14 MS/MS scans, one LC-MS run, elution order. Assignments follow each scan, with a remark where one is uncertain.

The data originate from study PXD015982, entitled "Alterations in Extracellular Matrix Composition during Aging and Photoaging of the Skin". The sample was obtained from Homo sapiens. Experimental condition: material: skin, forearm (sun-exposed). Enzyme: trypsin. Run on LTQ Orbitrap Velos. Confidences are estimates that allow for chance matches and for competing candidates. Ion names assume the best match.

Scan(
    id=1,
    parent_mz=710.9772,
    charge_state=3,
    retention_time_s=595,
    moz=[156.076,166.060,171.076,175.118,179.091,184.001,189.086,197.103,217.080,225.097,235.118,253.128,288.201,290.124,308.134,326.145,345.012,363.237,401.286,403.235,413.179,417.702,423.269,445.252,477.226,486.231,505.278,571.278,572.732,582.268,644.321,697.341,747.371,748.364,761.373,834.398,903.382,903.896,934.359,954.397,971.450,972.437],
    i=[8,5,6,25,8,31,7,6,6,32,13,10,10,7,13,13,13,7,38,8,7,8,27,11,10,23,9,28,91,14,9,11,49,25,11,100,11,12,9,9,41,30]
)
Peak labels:
| m/z | ion |
|---|---|
| 156.076 | y1 +H |
| 253.128 | y2 +P |
| 747.371 | y7 |
| 834.398 | y8 +S |
| 417.702 | y8²⁺ |
| 971.450 | y9 +H |
| 486.231 | y9²⁺ |
| 903.382 | y17²⁺ |
| 189.086 | b2 +TS |
| 326.145 | b3 +H |
| 413.179 | b4 +S |
| 235.118 | y2-H2O |
| 477.226 | y9-H2O²⁺ |
| 171.076 | b2-H2O |
| 308.134 | b3-H2O |
Proposed sequence: TSHSESTDSEVHSGGSHRPH
Match confidence: fairly confident
Also possible: n/a
Matched intensity: 40%
Bond coverage: 8 of 19
Taxon: Homo sapiens
Cleavage: one end was not made by the enzyme

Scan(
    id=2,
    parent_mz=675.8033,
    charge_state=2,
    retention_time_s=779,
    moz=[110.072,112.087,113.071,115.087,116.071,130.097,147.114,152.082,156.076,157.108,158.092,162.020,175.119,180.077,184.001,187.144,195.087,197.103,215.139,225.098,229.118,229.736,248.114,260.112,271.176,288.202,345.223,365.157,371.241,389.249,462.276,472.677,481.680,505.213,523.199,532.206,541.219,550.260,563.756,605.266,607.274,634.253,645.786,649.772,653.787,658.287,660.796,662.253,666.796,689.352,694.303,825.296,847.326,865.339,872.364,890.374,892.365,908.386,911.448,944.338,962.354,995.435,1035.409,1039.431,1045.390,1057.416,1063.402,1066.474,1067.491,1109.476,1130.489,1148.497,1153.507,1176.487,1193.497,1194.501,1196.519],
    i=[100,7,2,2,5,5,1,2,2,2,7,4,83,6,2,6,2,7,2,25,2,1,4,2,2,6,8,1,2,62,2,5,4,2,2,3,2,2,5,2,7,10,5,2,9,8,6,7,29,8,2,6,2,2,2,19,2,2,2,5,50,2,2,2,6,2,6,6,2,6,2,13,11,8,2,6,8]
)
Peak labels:
| m/z | ion |
|---|---|
| 175.119 | y1 +R |
| 288.202 | y2 +I |
| 389.249 | y3 +T |
| 689.352 | y6 +GQD |
| 563.756 | y10²⁺ |
| 607.274 | y11²⁺ +S |
| 225.098 | b2 +HS |
| 662.253 | b6 |
| 847.326 | b8 +GQ |
| 962.354 | b9 +D |
| 481.680 | b9²⁺ |
| 1063.402 | b10 +T |
| 532.206 | b10²⁺ |
| 1176.487 | b11 +I |
| 157.108 | y1-H2O |
| 158.092 | y1-NH3 |
| 271.176 | y2-NH3 |
| 371.241 | y3-H2O |
| 1109.476 | y10-NH3 |
| 1196.519 | y11-NH3 |
| 365.157 | b4-H2O |
| 944.338 | b9-H2O |
| 472.677 | b9-H2O²⁺ |
| 1045.390 | b10-H2O |
| 523.199 | b10-H2O²⁺ |
| 197.103 | a2 |
| 634.253 | a6 |
| 1035.409 | a10 |
| 1148.497 | a11 |
| 666.796 | prec-H2O²⁺ |
| 187.144 | internal-TI-CO |
| 215.139 | internal-TI |
| 110.072 | imm. H |
| 112.087 | imm. R-NH3 |
Proposed sequence: HSASQEGQDTIR plus a sodium ion in place of a proton (+21.982 Da), site not determined
Match confidence: fairly confident
Also possible: n/a
Taxon: Homo sapiens

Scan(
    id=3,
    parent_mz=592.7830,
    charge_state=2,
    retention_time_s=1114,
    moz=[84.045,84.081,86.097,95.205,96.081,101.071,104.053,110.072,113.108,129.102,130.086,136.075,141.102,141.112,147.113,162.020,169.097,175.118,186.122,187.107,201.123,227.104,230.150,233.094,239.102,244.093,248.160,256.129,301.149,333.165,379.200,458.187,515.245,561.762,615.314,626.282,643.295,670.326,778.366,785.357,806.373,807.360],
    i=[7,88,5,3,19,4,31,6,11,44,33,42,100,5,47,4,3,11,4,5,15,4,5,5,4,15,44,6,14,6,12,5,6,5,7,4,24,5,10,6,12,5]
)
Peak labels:
| m/z | ion |
|---|---|
| 147.113 | y1 +K |
| 248.160 | y2 +T |
| 379.200 | y3 +M |
| 670.326 | y6 +GAY |
| 785.357 | y7 +D |
| 301.149 | b2 +K(+57.02)D |
| 515.245 | b4 +VD |
| 643.295 | b6 +GA |
| 806.373 | b7 +Y |
| 129.102 | y1-H2O |
| 130.086 | y1-NH3 |
| 230.150 | y2-H2O |
| 626.282 | b6-NH3 |
| 233.094 | internal-MT |
| 244.093 | internal-DGA |
| 84.081 | imm. K-NH3 |
| 104.053 | imm. M |
| 136.075 | imm. Y |
Proposed sequence: K(+57.02)DVDGAYMTK
Match confidence: leaning
Also possible: (+57.02)-KDVDGAYMTK - doubtful
Localization is not certain.

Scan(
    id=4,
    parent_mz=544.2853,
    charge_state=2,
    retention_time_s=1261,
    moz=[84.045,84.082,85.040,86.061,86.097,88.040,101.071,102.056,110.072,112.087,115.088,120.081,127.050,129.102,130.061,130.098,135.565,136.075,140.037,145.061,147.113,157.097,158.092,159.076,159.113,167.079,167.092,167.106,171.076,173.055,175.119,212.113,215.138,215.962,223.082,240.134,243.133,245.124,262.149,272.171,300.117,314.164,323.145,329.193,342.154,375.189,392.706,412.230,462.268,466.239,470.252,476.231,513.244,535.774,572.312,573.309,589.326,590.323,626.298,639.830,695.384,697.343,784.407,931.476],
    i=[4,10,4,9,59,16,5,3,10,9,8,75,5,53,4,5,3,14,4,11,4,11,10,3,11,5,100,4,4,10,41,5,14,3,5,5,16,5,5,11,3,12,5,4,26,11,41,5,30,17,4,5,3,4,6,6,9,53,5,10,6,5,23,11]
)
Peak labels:
| m/z | ion |
|---|---|
| 175.119 | y1 +R |
| 262.149 | y2 +S |
| 462.268 | y4 +TV |
| 590.323 | y5 +Q |
| 784.407 | y6 +H(+57.02) |
| 392.706 | y6²⁺ |
| 931.476 | y7 +F |
| 466.239 | y7²⁺ |
| 157.097 | b2 +GV |
| 626.298 | b5 +FH(+57.02)Q |
| 158.092 | y1-NH3 |
| 245.124 | y2-NH3 |
| 572.312 | y5-H2O |
| 573.309 | y5-NH3 |
| 129.102 | a2 |
| 535.774 | prec-NH3²⁺ |
| 323.145 | internal-H(+57.02)Q |
| 342.154 | internal-FH(+57.02) |
| 84.045 | imm. Q-NH3 |
| 101.071 | imm. Q |
| 110.072 | imm. H |
| 112.087 | imm. R-NH3 |
| 120.081 | imm. F |
Proposed sequence: GVFH(+57.02)QTVSR
Match confidence: fairly confident
Also possible: n/a
Matched intensity: 51%
Bond coverage: 6 of 8
Taxon: Homo sapiens

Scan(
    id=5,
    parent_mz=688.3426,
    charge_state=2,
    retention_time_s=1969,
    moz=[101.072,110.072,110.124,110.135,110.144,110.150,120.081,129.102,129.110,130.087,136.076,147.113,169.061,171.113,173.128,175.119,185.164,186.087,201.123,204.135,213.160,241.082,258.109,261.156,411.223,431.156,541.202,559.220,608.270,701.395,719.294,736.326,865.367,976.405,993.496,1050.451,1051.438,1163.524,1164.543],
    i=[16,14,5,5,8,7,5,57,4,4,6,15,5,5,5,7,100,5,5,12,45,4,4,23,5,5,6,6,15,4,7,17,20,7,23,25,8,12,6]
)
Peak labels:
| m/z | ion |
|---|---|
| 147.113 | y1 +K |
| 204.135 | y2 +G |
| 261.156 | y3 +G |
| 608.270 | y6 +D(-18.01)SY |
| 736.326 | y7 +Q |
| 865.367 | y8 +E |
| 1050.451 | y10 +GQ |
| 1163.524 | y11 +L |
| 213.160 | b2 +IV |
| 129.102 | y1-H2O |
| 130.087 | y1-NH3 |
| 719.294 | y7-NH3 |
| 976.405 | y9-NH3 |
| 185.164 | a2 |
| 171.113 | internal-LG |
| 186.087 | internal-GQ |
| 258.109 | internal-QE |
| 101.072 | imm. Q |
| 136.076 | imm. Y |
Proposed sequence: IVLGQEQD(-18.01)SYGGK
Match confidence: leaning
Also possible: IVLGQEQDS(-18.01)YGGK - doubtful
Localization is not certain.
Taxon: Homo sapiens

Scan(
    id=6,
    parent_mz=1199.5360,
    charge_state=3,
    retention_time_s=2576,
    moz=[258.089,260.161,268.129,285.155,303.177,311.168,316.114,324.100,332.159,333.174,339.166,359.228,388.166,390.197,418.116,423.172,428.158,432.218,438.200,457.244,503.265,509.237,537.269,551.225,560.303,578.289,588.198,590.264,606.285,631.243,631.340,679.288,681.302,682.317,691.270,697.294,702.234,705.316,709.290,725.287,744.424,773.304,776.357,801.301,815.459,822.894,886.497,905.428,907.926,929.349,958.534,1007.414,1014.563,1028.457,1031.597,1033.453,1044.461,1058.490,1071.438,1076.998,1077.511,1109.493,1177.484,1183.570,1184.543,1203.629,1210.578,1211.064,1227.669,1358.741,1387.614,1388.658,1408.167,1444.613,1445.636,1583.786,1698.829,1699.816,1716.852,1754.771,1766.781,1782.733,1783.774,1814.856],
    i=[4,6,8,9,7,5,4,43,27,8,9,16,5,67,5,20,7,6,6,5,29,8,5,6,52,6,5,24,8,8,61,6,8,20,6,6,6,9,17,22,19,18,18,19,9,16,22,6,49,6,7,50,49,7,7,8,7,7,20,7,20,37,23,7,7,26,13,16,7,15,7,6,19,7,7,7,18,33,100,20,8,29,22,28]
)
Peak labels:
| m/z | ion |
|---|---|
| 333.174 | y3 +GEK |
| 390.197 | y4 +G |
| 560.303 | y6 +GI |
| 631.340 | y7 +A |
| 744.424 | y8 +I |
| 815.459 | y9 +A |
| 886.497 | y10 +A |
| 1014.563 | y12 +GA |
| 1227.669 | y15 +GGV |
| 822.894 | y18²⁺ +PC(+57.02)C(+57.02) |
| 1814.856 | y20 +P(+15.99)G |
| 907.926 | y20²⁺ |
| 1076.998 | y24²⁺ |
| 1210.578 | y27²⁺ +PP(+15.99)G |
| 725.287 | b8 |
| 1007.414 | b11 +PGQ |
| 1177.484 | b13 +P(+15.99)G |
| 1444.613 | b16 +PP(+15.99)G |
| 697.294 | a8 |
| 268.129 | internal-P(+15.99)GP |
| 285.155 | internal-GVGA |
| 339.166 | internal-P(+15.99)PGA |
| 428.158 | internal-P(+15.99)GPC(+57.02) |
| 438.200 | internal-P(+15.99)GPP(+15.99)G |
| 509.237 | internal-P(+15.99)GP(+15.99)PGA |
| 590.264 | internal-P(+15.99)GHPGQ |
Proposed sequence: GSEGSP(+15.99)GHPGQP(+15.99)GPP(+15.99)GP(+15.99)PGAP(+15.99)GPC(+57.02)C(+57.02)GGVGAAAIAGIGGEK
Match confidence: doubtful
Also possible: GSEGSP(+15.99)GHPGQP(+15.99)GP(+15.99)PGPP(+15.99)GAP(+15.99)GPC(+57.02)C(+57.02)GGVGAAAIAGIGGEK - doubtful; GSEGSPGHP(+15.99)GQP(+15.99)GP(+15.99)PGP(+15.99)PGAP(+15.99)GPC(+57.02)C(+57.02)GGVGAAAIAGIGGEK - doubtful
Localization is not certain.

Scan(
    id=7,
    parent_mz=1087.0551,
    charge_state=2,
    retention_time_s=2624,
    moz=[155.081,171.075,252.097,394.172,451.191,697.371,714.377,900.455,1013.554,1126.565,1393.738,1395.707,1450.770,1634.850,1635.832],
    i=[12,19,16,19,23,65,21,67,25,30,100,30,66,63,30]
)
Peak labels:
| m/z | ion |
|---|---|
| 714.377 | y7 |
| 900.455 | y9 +GE |
| 1013.554 | y10 +I |
| 1393.738 | y14 |
| 697.371 | y14²⁺ |
| 1450.770 | y15 +G |
| 1634.850 | y17 +P(+15.99)A |
| 394.172 | b5-NH3 |
| 155.081 | internal-GP |
| 171.075 | internal-GP(+15.99) |
Proposed sequence: GAQGPAGP(+15.99)AGPP(+15.99)GLIGEQGISGPR
Match confidence: doubtful
Also possible: n/a

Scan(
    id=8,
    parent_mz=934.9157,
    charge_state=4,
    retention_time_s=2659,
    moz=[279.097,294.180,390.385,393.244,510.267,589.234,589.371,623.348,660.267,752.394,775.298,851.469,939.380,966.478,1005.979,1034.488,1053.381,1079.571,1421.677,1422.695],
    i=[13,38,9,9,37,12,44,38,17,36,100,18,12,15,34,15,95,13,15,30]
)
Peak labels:
| m/z | ion |
|---|---|
| 294.180 | y2 +FK |
| 393.244 | y3 +V |
| 589.371 | y5 +PV |
| 589.234 | b6 |
| 660.267 | b7 +A |
| 775.298 | b8 +D |
| 1053.381 | b10 +YD |
| 279.097 | internal-DY |
Proposed sequence: HGSYGSADYDYGESGFRHSQHGSVSYNSNPVVFK as its M+1 isotope
Match confidence: tentative
Also possible: n/a

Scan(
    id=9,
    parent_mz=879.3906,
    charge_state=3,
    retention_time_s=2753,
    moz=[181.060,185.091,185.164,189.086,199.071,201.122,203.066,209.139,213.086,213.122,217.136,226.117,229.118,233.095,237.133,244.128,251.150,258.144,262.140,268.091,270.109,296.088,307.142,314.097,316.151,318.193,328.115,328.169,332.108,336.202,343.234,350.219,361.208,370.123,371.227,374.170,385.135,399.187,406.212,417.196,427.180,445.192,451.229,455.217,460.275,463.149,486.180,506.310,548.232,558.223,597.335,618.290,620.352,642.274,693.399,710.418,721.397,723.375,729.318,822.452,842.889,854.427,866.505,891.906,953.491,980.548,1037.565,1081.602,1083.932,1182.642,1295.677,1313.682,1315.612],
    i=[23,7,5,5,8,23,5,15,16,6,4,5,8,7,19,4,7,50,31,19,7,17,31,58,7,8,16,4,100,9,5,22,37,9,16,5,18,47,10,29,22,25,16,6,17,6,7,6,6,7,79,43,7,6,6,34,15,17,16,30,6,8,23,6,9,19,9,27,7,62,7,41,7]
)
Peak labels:
| m/z | ion |
|---|---|
| 307.142 | y2 +C(+57.02)K |
| 406.212 | y3 +V |
| 618.290 | y5 +PD |
| 374.170 | y6²⁺ +E |
| 1083.932 | y19²⁺ |
| 258.144 | b3 +SGI |
| 371.227 | b4 +I |
| 854.427 | b9 |
| 729.318 | y6-H2O |
| 343.234 | a4 |
Proposed sequence: SGIIVGPDDSAVDMDEC(+57.02)KEPDVC(+57.02)K
Match confidence: fairly confident
Also possible: n/a
Matched intensity: 14%
Bond coverage: 8 of 23
Taxon: Homo sapiens
Cleavage: one end was not made by the enzyme

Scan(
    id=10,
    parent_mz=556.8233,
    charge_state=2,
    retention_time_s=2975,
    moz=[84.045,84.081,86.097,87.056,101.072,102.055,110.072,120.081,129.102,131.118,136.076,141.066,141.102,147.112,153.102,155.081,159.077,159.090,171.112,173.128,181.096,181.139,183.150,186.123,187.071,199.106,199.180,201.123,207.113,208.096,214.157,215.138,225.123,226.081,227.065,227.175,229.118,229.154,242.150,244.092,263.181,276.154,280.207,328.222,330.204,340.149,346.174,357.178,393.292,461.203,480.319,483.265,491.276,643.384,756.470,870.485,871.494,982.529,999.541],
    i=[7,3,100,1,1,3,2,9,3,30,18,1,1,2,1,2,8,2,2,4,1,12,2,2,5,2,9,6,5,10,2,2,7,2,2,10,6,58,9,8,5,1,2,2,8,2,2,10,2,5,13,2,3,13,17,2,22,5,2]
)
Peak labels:
| m/z | ion |
|---|---|
| 181.139 | y1 +R(+6.02) |
| 280.207 | y2 +V |
| 393.292 | y3 +I |
| 480.319 | y4 +S |
| 643.384 | y5 +Y |
| 756.470 | y6 +L |
| 871.494 | y7 +D |
| 999.541 | y8 +Q |
| 242.150 | b2 +LQ |
| 357.178 | b3 +D |
| 263.181 | y2-NH3 |
| 982.529 | y8-NH3 |
| 491.276 | y8-H2O²⁺ |
| 225.123 | b2-NH3 |
| 340.149 | b3-NH3 |
| 214.157 | a2 |
| 173.128 | internal-SI-CO |
| 201.123 | internal-SI |
| 229.118 | internal-DL |
| 244.092 | internal-QD |
| 84.045 | imm. Q-NH3 |
| 86.097 | imm. L/I |
| 101.072 | imm. Q |
| 136.076 | imm. Y |
Proposed sequence: LQDLYSIVR(+6.02)
Match confidence: confident
Also possible: n/a
Matched intensity: 58%
Bond coverage: 8 of 8
Taxon: Homo sapiens

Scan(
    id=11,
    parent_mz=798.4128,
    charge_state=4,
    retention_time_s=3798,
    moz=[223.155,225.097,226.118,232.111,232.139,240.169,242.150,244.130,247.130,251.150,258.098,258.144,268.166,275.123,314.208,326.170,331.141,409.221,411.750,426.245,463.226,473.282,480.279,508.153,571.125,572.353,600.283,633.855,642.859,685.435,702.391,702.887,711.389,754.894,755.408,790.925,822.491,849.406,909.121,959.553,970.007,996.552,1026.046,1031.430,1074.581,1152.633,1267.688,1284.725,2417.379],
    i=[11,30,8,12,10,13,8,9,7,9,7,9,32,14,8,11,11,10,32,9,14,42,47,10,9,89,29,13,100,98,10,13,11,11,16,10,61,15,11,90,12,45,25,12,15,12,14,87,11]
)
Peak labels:
| m/z | ion |
|---|---|
| 232.139 | y2 +GR |
| 473.282 | y4 +QL |
| 572.353 | y5 +V |
| 685.435 | y6 +L |
| 822.491 | y7 +H |
| 411.750 | y7²⁺ |
| 959.553 | y8 +H |
| 480.279 | y8²⁺ |
| 1074.581 | y9 +D |
| 1284.725 | y11 +PL |
| 642.859 | y11²⁺ |
| 711.389 | y12²⁺ +H |
| 258.144 | b3 +SLG |
| 1267.688 | y11-NH3 |
| 633.855 | y11-H2O²⁺ |
| 702.391 | y12-H2O²⁺ |
| 223.155 | internal-HL-CO |
| 225.097 | internal-SH |
| 242.150 | internal-QL |
| 244.130 | internal-DK |
| 247.130 | internal-HH-CO |
| 251.150 | internal-HL |
| 268.166 | internal-LGP |
| 275.123 | internal-HH |
| 326.170 | internal-PLD |
| 409.221 | internal-LASH |
| 463.226 | internal-HPLD |
| 600.283 | internal-PLDHH |
| 702.887 | y12-H2O²⁺+i |
Proposed sequence: SLGPIWDDKELEDLASHPLDHHLVQLGR
Match confidence: fairly confident
Also possible: n/a
Matched intensity: 78%
Bond coverage: 10 of 27
Taxon: Homo sapiens
Cleavage: one end was not made by the enzyme

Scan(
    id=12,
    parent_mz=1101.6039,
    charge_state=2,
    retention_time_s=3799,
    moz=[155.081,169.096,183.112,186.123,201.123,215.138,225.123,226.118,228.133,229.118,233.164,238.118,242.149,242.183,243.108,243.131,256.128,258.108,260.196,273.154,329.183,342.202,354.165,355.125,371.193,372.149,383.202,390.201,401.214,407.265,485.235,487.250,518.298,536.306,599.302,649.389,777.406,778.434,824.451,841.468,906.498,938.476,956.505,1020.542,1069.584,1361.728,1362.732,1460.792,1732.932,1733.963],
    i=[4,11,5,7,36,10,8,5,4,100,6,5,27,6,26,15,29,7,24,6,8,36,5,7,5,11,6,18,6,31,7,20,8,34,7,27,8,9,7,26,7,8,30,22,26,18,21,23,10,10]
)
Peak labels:
| m/z | ion |
|---|---|
| 260.196 | y2 +LK |
| 407.265 | y3 +F |
| 536.306 | y4 +E |
| 649.389 | y5 +I |
| 778.434 | y6 +E |
| 906.498 | y7 +Q |
| 1020.542 | y8 +N |
| 1361.728 | y11 +DLL |
| 1460.792 | y12 +V |
| 1732.932 | y14 +SK(+57.02) |
| 229.118 | b2 +VE |
| 342.202 | b3 +L |
| 841.468 | b7 |
| 956.505 | b8 +D |
| 1069.584 | b9 +L |
| 777.406 | b13²⁺ |
| 518.298 | y4-H2O |
| 824.451 | b7-NH3 |
| 201.123 | a2 |
| 215.138 | internal-EL-CO |
| 225.123 | internal-EL-H2O |
| 228.133 | internal-LN |
| 242.149 | internal-LQ |
| 243.108 | internal-NQ |
| 243.131 | internal-EL |
| 258.108 | internal-QE |
| 273.154 | internal-SK(+57.02) |
| 329.183 | internal-LQS |
| 371.193 | internal-ELQ |
| 372.149 | internal-NQE |
| 383.202 | internal-QSK(+57.02)-H2O |
| 390.201 | internal-IEF |
| 401.214 | internal-QSK(+57.02) |
| 485.235 | internal-LNQE |
| 487.250 | internal-SK(+57.02)VD |
| 1362.732 | y11+i |
Proposed sequence: VELQSK(+57.02)VDLLNQEIEFLK
Match confidence: leaning
Also possible: n/a

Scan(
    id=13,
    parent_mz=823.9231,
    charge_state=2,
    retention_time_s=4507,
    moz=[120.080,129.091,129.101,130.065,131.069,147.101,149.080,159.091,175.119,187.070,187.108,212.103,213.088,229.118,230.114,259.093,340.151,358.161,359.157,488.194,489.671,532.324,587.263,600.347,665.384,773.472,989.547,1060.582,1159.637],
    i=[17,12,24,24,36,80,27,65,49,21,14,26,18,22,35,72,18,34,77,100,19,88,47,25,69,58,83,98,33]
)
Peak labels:
| m/z | ion |
|---|---|
| 175.119 | y1 +R |
| 532.324 | y4 +PFL |
| 773.472 | y6 +IQ |
| 989.547 | y8 +SE |
| 1060.582 | y9 +A |
| 1159.637 | y10 +V |
| 230.114 | b2 +(+43.01)-SV |
| 359.157 | b3 +E |
| 488.194 | b4 +E |
| 587.263 | b5 +V |
| 212.103 | b2-H2O |
| 229.118 | internal-VE |
| 259.093 | internal-EE |
| 340.151 | internal-VEE-H2O |
| 358.161 | internal-VEE |
| 120.080 | imm. F |
Proposed sequence: (+43.01)-SVEEVASEIQPFLR
Match confidence: fairly confident
Also possible: n/a
Matched intensity: 66%
Bond coverage: 8 of 13
Taxon: Homo sapiens

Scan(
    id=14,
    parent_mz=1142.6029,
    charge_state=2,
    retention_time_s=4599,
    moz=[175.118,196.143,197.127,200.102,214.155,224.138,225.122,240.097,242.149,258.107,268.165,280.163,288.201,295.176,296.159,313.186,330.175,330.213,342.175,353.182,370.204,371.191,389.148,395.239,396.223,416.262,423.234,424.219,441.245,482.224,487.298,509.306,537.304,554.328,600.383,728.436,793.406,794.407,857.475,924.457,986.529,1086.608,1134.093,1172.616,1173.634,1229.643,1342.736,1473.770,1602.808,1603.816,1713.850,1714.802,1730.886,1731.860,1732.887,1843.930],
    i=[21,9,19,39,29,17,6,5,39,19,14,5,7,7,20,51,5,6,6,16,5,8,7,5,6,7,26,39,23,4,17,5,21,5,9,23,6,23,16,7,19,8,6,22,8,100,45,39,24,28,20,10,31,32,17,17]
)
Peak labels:
| m/z | ion |
|---|---|
| 175.118 | y1 +R |
| 288.201 | y2 +L |
| 416.262 | y3 +Q |
| 487.298 | y4 +A |
| 600.383 | y5 +L |
| 728.436 | y6 +Q |
| 857.475 | y7 +E |
| 986.529 | y8 +E |
| 1172.616 | y10 +SV |
| 1229.643 | y11 +G |
| 1342.736 | y12 +I |
| 1473.770 | y13 +M |
| 1602.808 | y14 +E |
| 1730.886 | y15 +Q |
| 1843.930 | y16 +I |
| 242.149 | b2 +QL |
| 313.186 | b3 +A |
| 441.245 | b4 +Q |
| 554.328 | b5 +I |
| 1713.850 | y15-NH3 |
| 224.138 | b2-H2O |
| 225.122 | b2-NH3 |
| 295.176 | b3-H2O |
| 296.159 | b3-NH3 |
| 423.234 | b4-H2O |
| 424.219 | b4-NH3 |
| 537.304 | b5-NH3 |
| 793.406 | b7-H2O |
| 794.407 | b7-NH3 |
| 924.457 | b8-H2O |
| 214.155 | a2 |
| 1134.093 | prec-NH3²⁺ |
| 200.102 | internal-AQ |
| 240.097 | internal-QE-H2O |
| 258.107 | internal-QE |
| 353.182 | internal-IQE-H2O |
| 370.204 | internal-QIQ |
| 371.191 | internal-IQE |
| 389.148 | internal-QEM |
| 1603.816 | y14+i |
Proposed sequence: QLAQIQEMIGSVEEQLAQLR
Match confidence: confident
Also possible: n/a
Matched intensity: 85%
Bond coverage: 17 of 19
Taxon: Homo sapiens
Cleavage: one end was not made by the enzyme